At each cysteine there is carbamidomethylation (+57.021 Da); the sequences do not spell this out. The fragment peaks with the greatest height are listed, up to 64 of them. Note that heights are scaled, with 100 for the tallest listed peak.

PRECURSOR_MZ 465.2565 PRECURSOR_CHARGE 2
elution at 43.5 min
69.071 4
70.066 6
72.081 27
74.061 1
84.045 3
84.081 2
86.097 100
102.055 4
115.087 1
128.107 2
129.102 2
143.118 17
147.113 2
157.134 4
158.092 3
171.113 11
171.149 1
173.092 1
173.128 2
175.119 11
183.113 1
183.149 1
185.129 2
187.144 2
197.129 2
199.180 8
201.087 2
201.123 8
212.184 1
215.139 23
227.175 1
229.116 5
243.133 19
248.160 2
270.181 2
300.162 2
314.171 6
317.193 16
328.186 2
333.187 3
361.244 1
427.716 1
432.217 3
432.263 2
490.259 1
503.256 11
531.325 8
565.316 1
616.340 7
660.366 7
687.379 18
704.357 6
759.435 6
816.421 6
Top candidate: IQ(+0.98)ALADAAR
Assignment confidence: very high, 99%
Next best: none
PTMs: deamidation on Q2; Chemical formula: C39H68N12O14; Mass error: +0.7 ppm; Neutral mass: 928.498 Da
Annotated peaks: 86.097 (immonium L/I), 215.139 (a2), 243.133 (b2), 687.379 (y7), 317.193 (y3), 175.119 (y1), 503.256 (y5), 616.340 (y6), 314.171 (b3), 816.421 (y8), 157.134 (int(AL-CO)), 432.217 (y4), 158.092 (y1-NH3), 185.129 (int(AL)), 201.087 (int(Q(+0.98)A)), 173.092 (int(Q(+0.98)A-CO))

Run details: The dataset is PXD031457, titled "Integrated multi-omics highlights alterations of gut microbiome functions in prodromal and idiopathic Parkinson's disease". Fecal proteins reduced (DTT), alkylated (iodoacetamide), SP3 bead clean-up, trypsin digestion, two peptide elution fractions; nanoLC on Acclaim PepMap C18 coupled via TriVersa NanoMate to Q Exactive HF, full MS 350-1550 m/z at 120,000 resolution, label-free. Experimental condition: organism: human gut metagenome; material: feces; clinical group: idiopathic REM sleep behaviour disorder. Cleaved with trypsin. Recorded on Q Exactive HF.